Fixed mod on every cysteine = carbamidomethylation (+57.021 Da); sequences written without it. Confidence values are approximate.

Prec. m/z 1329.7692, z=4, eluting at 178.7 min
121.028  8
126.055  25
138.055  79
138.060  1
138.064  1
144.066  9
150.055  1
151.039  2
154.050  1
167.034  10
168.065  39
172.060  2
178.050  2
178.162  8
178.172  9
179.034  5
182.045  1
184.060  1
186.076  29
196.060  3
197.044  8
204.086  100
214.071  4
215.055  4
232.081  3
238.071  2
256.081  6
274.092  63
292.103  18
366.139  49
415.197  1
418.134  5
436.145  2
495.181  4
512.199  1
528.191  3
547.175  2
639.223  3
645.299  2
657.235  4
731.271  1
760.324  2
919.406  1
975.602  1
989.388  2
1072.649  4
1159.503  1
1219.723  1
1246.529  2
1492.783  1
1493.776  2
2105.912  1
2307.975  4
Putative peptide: not identified
Neutral mass: 5315.048 Da

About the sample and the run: The sample: organism: Mus musculus; material: brain; treatment: untreated; extract: C18 desalting, MAX then HILIC glycopeptide enrichment. Protease used: trypsin. For these measurements the instrument was Orbitrap Fusion Lumos and fragmentation was done by HCD.